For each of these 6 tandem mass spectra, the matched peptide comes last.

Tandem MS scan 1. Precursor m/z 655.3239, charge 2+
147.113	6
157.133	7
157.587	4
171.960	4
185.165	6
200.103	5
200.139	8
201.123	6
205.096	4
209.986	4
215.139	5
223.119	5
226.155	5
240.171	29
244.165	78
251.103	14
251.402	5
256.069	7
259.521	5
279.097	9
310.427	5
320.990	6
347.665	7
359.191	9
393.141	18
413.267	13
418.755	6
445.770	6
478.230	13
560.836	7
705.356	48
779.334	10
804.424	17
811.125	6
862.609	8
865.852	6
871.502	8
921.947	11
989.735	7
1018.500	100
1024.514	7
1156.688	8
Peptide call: YDNLVAQFDPK (99%)
PTMs: none | Elemental formula: C60H88N14O19 | Calculated mass: 1308.6350 Da | Cleavages seen: 7 of 10 | Species: Mus musculus
Peak assignments:
244.165  y2+
705.356  y6+
393.141  b3+
804.424  y7+
251.103  a2+
359.191  y3+
279.097  b2+
147.113  y1+
226.155  y2-H2O+

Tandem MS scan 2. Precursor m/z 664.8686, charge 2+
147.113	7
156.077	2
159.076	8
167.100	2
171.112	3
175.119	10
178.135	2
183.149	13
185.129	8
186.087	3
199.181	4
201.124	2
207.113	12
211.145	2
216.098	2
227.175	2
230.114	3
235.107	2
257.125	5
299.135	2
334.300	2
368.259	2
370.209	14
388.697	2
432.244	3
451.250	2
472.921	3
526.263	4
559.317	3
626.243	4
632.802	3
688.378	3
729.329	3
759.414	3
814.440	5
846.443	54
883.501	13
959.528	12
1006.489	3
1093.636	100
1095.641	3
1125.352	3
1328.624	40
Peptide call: IAGQISASVAQQR (99%)
PTMs: none | Elemental formula: C55H97N19O19 | Calculated mass: 1327.7208 Da | Cleavages seen: 6 of 12 | Species: Mus musculus
Peak assignments:
846.443  y8+
370.209  b4+
959.528  y9+
175.119  y1+
185.129  b2+
257.125  internal-AGQ
759.414  y7+
688.378  y6+

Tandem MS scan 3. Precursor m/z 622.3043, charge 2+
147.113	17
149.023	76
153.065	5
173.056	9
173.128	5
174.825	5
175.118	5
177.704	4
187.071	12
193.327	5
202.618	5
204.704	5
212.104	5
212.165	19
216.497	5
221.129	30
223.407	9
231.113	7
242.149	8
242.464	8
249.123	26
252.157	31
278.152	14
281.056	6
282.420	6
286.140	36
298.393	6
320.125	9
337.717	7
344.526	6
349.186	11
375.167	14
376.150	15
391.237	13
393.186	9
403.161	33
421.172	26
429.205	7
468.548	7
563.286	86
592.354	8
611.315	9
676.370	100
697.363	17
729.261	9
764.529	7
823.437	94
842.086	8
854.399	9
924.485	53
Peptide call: GDFTFIGDLMK (99%)
PTMs: none | Elemental formula: C57H86N12O17S | Calculated mass: 1242.5955 Da | Cleavages seen: 8 of 10 | Species: Mus musculus
Peak assignments:
676.370  y6+
823.437  y7+
563.286  y5+
924.485  y8+
286.140  internal-IGD
403.161  b4-H2O+
221.129  internal-FT-CO
249.123  internal-FT
421.172  b4+
147.113  y1+
278.152  y2+
391.237  y3+
320.125  b3+
173.056  b2+
231.113  internal-FT-H2O

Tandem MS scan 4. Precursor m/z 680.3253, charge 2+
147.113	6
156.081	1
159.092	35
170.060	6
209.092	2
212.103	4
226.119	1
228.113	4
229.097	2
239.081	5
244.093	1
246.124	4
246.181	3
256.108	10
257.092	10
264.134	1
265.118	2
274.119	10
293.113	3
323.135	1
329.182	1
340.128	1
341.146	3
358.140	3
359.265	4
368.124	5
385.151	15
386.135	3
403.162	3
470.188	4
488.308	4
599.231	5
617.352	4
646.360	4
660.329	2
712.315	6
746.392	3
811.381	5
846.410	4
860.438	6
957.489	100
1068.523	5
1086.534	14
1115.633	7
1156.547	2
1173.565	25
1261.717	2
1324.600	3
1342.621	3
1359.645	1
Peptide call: WSEPNEEELVK (99%)
PTMs: none | Elemental formula: C60H90N14O22 | Calculated mass: 1358.6354 Da | Cleavages seen: 10 of 10 | Species: Mus musculus
Peak assignments:
957.489  y8+
159.092  immonium W
1173.565  y10+
385.151  b3-H2O+
1086.534  y9+
256.108  b2-H2O+
274.119  b2+
860.438  y7+
147.113  y1+
712.315  internal-PNEEEL
1068.523  y9-H2O+
599.231  internal-PNEEE
359.265  y3+
488.308  y4+
617.352  y5+
470.188  internal-EPNE
212.103  internal-PN
246.124  a2+
246.181  y2+
341.146  internal-EPN
746.392  y6+
403.162  b3+
1156.547  y10-NH3+
1359.645  prec+
323.135  internal-EPN-H2O
244.093  internal-NE

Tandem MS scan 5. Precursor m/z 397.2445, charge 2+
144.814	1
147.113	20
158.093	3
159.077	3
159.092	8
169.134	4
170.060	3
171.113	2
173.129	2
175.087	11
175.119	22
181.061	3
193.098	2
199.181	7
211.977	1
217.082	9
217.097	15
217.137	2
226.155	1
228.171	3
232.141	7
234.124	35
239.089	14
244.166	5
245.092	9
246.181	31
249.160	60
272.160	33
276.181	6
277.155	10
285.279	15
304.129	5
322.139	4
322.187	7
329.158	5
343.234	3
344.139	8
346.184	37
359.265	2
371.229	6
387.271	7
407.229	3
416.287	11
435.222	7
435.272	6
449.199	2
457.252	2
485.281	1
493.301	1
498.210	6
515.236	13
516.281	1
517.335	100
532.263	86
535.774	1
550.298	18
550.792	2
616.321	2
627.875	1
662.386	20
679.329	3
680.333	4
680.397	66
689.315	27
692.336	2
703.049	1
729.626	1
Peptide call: LYTGLVK (99%)
PTMs: none | Elemental formula: C38H64N8O10 | Calculated mass: 792.4745 Da | Cleavages seen: 6 of 6 | Species: Mus musculus
Peak assignments:
517.335  y5+
680.397  y6+
249.160  a2+
272.160  internal-TGL
246.181  y2+
662.386  y6-H2O+
147.113  y1+
416.287  y4+
277.155  b2+
435.222  b4+
371.229  internal-TGLV
304.129  internal-YTG-H2O
322.139  internal-YTG
407.229  a4+
228.171  y2-H2O+
159.077  internal-TG
359.265  y3+
171.113  internal-GL

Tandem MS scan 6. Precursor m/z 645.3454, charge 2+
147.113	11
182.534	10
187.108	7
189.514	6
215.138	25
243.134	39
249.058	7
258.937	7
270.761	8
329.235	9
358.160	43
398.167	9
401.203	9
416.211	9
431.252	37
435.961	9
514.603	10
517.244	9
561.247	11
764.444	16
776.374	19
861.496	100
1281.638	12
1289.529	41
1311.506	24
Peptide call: LEDAPPANHVVK (90%)
PTMs: none | Elemental formula: C57H92N16O18 | Calculated mass: 1288.6776 Da | Cleavages seen: 5 of 11 | Species: Mus musculus
Peak assignments:
861.496  y8+
358.160  b3+
243.134  b2+
431.252  y8++
215.138  a2+
764.444  y7+
147.113  y1+

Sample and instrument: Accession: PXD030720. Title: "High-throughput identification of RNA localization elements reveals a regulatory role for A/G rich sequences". The sample under study is from Mus musculus. Enzyme used for proteolysis: trypsin. Instrument of acquisition: Q Exactive HF. Note that fragments of known charge are reported as if singly charged.